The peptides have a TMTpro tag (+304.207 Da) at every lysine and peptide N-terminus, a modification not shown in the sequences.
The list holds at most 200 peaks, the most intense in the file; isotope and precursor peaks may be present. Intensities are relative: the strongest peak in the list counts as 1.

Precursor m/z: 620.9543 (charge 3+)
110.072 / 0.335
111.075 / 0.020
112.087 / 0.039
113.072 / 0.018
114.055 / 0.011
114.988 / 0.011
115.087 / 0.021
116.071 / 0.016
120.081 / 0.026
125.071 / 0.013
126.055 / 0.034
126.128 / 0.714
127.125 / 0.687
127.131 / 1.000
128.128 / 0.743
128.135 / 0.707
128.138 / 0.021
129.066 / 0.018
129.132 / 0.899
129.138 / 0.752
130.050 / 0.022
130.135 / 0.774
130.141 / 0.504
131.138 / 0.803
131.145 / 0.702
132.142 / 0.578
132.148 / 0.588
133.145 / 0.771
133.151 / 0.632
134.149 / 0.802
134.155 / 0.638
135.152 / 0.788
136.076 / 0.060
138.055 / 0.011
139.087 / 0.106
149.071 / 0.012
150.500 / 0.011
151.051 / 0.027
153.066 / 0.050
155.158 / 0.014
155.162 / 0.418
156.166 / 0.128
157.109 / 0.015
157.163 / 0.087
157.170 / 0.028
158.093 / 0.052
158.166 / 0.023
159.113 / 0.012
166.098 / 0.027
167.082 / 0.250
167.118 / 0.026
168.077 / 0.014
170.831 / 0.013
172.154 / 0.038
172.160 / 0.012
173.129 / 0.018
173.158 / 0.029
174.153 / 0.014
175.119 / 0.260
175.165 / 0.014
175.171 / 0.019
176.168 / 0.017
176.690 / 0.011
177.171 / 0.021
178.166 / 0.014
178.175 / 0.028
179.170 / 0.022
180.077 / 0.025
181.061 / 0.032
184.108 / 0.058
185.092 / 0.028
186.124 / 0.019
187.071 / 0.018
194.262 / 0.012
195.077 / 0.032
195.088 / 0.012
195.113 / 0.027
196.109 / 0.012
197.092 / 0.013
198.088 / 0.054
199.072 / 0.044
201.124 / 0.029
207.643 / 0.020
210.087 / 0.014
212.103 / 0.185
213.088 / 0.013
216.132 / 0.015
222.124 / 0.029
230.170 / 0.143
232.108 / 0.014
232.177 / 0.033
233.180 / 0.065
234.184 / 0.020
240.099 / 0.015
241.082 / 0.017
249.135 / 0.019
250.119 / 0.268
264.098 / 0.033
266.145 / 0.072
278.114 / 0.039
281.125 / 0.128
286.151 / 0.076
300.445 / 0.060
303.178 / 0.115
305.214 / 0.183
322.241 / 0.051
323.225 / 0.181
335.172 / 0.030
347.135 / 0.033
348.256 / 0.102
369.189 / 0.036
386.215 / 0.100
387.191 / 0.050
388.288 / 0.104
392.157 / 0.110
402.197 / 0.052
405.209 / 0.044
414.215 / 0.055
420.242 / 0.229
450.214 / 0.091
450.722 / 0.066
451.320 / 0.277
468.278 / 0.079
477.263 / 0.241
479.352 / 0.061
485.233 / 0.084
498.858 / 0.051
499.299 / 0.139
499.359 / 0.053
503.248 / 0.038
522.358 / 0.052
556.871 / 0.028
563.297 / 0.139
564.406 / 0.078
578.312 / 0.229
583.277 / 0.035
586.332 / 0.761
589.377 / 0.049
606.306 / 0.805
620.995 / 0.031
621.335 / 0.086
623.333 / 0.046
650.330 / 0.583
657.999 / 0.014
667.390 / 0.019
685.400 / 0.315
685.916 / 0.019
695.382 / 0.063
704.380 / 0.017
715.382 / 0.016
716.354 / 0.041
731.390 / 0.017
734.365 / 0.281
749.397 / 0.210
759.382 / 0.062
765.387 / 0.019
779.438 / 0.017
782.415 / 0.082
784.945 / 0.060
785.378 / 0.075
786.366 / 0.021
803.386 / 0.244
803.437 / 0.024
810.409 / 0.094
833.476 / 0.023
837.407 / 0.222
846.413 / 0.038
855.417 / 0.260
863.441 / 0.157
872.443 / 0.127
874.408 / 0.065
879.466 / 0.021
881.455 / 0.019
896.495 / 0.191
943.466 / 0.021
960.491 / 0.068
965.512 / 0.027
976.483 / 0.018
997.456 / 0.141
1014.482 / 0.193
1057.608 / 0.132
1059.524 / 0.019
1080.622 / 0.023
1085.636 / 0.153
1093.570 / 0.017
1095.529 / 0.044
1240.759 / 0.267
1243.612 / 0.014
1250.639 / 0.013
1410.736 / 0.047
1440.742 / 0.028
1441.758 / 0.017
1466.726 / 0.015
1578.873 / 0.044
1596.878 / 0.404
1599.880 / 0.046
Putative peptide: DGEQS[Phospho]PNVSLM[Oxidation]QR [99%]
Modifications: phosphorylation on S5 and oxidation on M11 | Chemical formula: C66[13C]7H123N20[15N]2O30PS | Calculated mass: 1859.8409 Da | Precursor error: +0.1 ppm | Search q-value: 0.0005 | Protein match: DDB1- and CUL4-associated factor 6 (DCAF6, Q58WW2) | Location: 332-344 | Taxon: Homo sapiens | Measured neutral mass: 1859.841 Da | Residues the ladder does not order: none
Fragment matches: [(112.087, "imm R-NH3"), (126.128, "reporter ion"), (127.125, "reporter ion"), (127.131, "reporter ion"), (128.128, "reporter ion"), (128.135, "reporter ion"), (128.138, "reporter ion"), (129.132, "reporter ion"), (129.138, "reporter ion"), (130.135, "reporter ion"), (130.141, "reporter ion"), (131.138, "reporter ion"), (131.145, "reporter ion"), (132.142, "reporter ion"), (132.148, "reporter ion"), (133.145, "reporter ion"), (133.151, "reporter ion"), (134.149, "reporter ion"), (134.155, "reporter ion"), (135.152, "reporter ion"), (157.109, "y1-H2O"), (158.093, "y1-NH3"), (175.119, "y1"), (286.151, "y2-NH3"), (303.178, "y2"), (305.214, "whole tag"), (386.215, "y3-CH4SO"), (420.242, "b1"), (450.214, "y3"), (477.263, "b2"), (499.299, "y4-CH4SO"), (563.297, "y4"), (578.312, "a3"), (586.332, "y5-CH4SO"), (606.306, "b3"), (650.330, "y5"), (685.400, "y6-CH4SO"), (716.354, "b4-H2O"), (731.390, "y6-H2O"), (734.365, "b4"), (749.397, "y6"), (803.386, "b5-H3PO4"), (846.413, "y7-NH3"), (863.441, "y7"), (896.495, "y8-CH4SO"), (943.466, "y8-NH3"), (960.491, "y8"), (1014.482, "b7-H3PO4")]

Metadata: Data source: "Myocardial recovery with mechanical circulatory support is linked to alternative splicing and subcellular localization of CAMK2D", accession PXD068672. organism=Homo sapiens. Conditions of this sample: material: left ventricular myocardium. Enzyme used for proteolysis: trypsin. Data were collected on Q Exactive HF-X. Note that fragments of known charge are reported as if singly charged.